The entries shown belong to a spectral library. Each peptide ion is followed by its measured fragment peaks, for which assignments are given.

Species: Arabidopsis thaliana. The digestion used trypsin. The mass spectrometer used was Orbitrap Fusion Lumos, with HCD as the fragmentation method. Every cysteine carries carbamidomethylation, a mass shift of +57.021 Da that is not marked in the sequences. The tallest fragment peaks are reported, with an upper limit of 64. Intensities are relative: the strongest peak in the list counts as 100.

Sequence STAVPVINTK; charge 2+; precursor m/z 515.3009
-----
- 102.055: 12
- 110.071: 55
- 120.081: 30
- 129.102: 28 (y1-H2O)
- 130.086: 14 (y1-NH3)
- 136.076: 73
- 143.118: 42
- 147.113: 34 (y1)
- 161.092: 8 (a2)
- 171.076: 22 (b2-H2O)
- 171.113: 29
- 175.119: 29
- 178.348: 22
- 185.165: 21
- 189.087: 13 (b2)
- 192.102: 19
- 197.128: 11
- 201.123: 9
- 209.140: 15
- 213.160: 12
- 221.128: 37
- 237.125: 19
- 242.114: 71 (b3-H2O)
- 243.134: 9
- 260.124: 36 (b3)
- 280.140: 8
- 288.204: 22
- 300.156: 33
- 315.659: 11
- 331.197: 9
- 336.208: 17 (y6++)
- 362.204: 14 (y3)
- 413.240: 15
- 430.212: 8
- 448.751: 19
- 475.287: 14 (y4)
- 484.271: 9
- 504.253: 61
- 534.795: 9
- 541.263: 10
- 541.765: 14
- 545.341: 16
- 555.276: 16
- 583.320: 58
- 590.294: 13
- 617.337: 35
- 630.311: 20
- 640.834: 11
- 641.324: 9
- 671.409: 100 (y6)
- 688.378: 24
- 691.356: 8
- 698.364: 31
- 730.420: 14
- 759.437: 25
- 769.404: 23
- 793.419: 18
- 818.416: 19
- 841.509: 9 (y8)
- 845.441: 8
- 854.494: 9
- 896.497: 20
- 916.485: 17
- 1029.490: 8
-----
Posterior probability: 99%

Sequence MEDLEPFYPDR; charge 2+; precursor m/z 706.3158
-----
- 129.102: 10
- 130.086: 3
- 136.076: 10 (imm(Y))
- 147.113: 8
- 159.092: 7
- 175.119: 13 (y1)
- 186.124: 4
- 188.074: 5
- 201.124: 7 (internal-DL-CO)
- 204.135: 20
- 229.119: 5 (internal-DL)
- 233.096: 13 (a2)
- 243.135: 3 (internal-LE)
- 245.077: 5 (internal-ED)
- 245.129: 4 (internal-PF)
- 261.091: 14 (b2)
- 262.119: 4
- 317.219: 8
- 358.161: 7 (internal-EDL)
- 370.172: 6 (y3-NH3)
- 376.118: 37 (b3)
- 386.179: 8
- 387.198: 14 (y3)
- 397.697: 3 (y6++)
- 431.262: 4
- 460.139: 3
- 461.207: 6 (a4)
- 489.203: 5 (b4)
- 550.264: 6 (y4)
- 556.285: 5
- 561.305: 3
- 578.331: 3
- 579.332: 4
- 653.874: 3
- 697.361: 10
- 697.872: 3
- 719.349: 11
- 762.380: 3
- 777.361: 3 (y6-NH3)
- 794.386: 100 (y6)
- 804.437: 3
- 805.441: 5
- 832.433: 11
- 833.436: 15
- 900.935: 3
- 905.421: 4 (y7-H2O)
- 923.427: 17 (y7)
- 936.482: 3
- 951.501: 3
- 952.507: 4
- 979.501: 5
- 980.504: 11
- 1036.511: 8 (y8)
- 1066.553: 3
- 1077.521: 3
- 1093.541: 7
- 1094.545: 20
- 1151.538: 17 (y9)
- 1179.634: 10
- 1207.628: 6
- 1236.636: 3
- 1264.653: 5
- 1280.582: 4 (y10)
- 1281.606: 3
-----
Posterior probability: 99%

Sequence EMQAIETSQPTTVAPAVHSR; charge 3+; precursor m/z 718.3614
-----
- 157.133: 4 (internal-AI-CO)
- 167.081: 10
- 171.113: 5 (internal-VA)
- 173.128: 6 (internal-TV-CO)
- 175.119: 8 (y1)
- 178.347: 6
- 185.092: 12
- 185.128: 5 (internal-AI)
- 199.107: 5 (internal-PT)
- 200.103: 7 (internal-QA)
- 201.123: 5 (internal-TV)
- 213.087: 5 (internal-ET-H2O)
- 215.085: 6
- 216.098: 11 (internal-SQ)
- 231.098: 7 (internal-ET)
- 233.095: 14 (a2)
- 235.144: 6
- 243.080: 13 (b2-H2O)
- 243.134: 6 (internal-IE)
- 244.092: 5
- 244.166: 6
- 260.106: 7 (internal-MQ)
- 262.151: 6 (y2)
- 263.139: 7
- 264.135: 7
- 282.145: 10
- 299.136: 6 (internal-TSQ-H2O)
- 314.172: 4 (internal-AIE)
- 317.146: 7 (internal-TSQ)
- 333.688: 15 (y6++)
- 369.207: 5 (y7++)
- 371.138: 59 (b3-H2O)
- 389.150: 16 (b3)
- 399.214: 14 (y3)
- 428.178: 5
- 442.176: 31 (b4-H2O)
- 446.188: 5 (internal-ETSQ)
- 460.187: 18 (b4)
- 470.262: 4 (internal-PTTVA)
- 498.278: 5 (y4)
- 555.260: 9 (b5-H2O)
- 568.315: 16 (y11++)
- 573.269: 8 (b5)
- 623.340: 8 (y12-H2O++)
- 649.343: 5 (y6-NH3)
- 666.370: 96 (y6)
- 701.345: 4
- 702.326: 4
- 709.347: 5
- 737.407: 60 (y7)
- 765.394: 5
- 777.376: 5
- 836.476: 26 (y8)
- 864.409: 8
- 913.472: 4
- 937.524: 28 (y9)
- 949.431: 5
- 950.433: 5
- 991.493: 7
- 993.454: 10
- 1038.572: 16 (y10)
- 1073.561: 6
- 1117.612: 8 (y11-H2O)
- 1135.624: 100 (y11)
-----
Posterior probability: 99%

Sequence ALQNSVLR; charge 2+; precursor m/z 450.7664
-----
- 101.071: 27 (imm(Q))
- 120.081: 3
- 129.102: 5
- 131.118: 3
- 136.076: 8
- 143.118: 3
- 147.113: 3
- 157.134: 97 (a2)
- 175.119: 26 (y1)
- 178.342: 2
- 185.129: 27 (b2)
- 185.165: 7 (internal-VL-CO)
- 197.129: 3
- 198.087: 8
- 204.134: 4
- 213.160: 2 (internal-VL)
- 214.156: 3 (internal-LQ-CO)
- 215.139: 3
- 216.098: 3
- 225.098: 2
- 225.124: 3
- 226.082: 5
- 233.129: 2
- 242.150: 8 (internal-LQ)
- 243.109: 5 (internal-QN)
- 271.177: 5 (y2-NH3)
- 288.204: 25 (y2)
- 301.151: 3 (internal-NSV)
- 313.115: 2
- 313.187: 4 (b3)
- 330.678: 3
- 341.188: 5
- 349.701: 39 (y6-H2O++)
- 358.706: 4 (y6++)
- 366.178: 4
- 367.162: 7
- 384.188: 3
- 387.272: 10 (y3)
- 394.173: 2
- 406.736: 3 (y7-NH3++)
- 412.185: 3
- 414.271: 2
- 420.241: 2
- 471.293: 4
- 474.304: 25 (y4)
- 544.355: 2
- 558.310: 3
- 570.337: 2 (y5-H2O)
- 571.322: 8 (y5-NH3)
- 572.339: 16
- 588.347: 74 (y5)
- 657.438: 2
- 660.348: 9
- 681.368: 2
- 682.355: 4
- 685.425: 3
- 686.347: 3
- 687.350: 8
- 698.395: 9 (y6-H2O)
- 699.380: 36 (y6-NH3)
- 716.405: 100 (y6)
- 727.379: 2
- 829.490: 2 (y7)
- 840.465: 2
-----
Posterior probability: 99%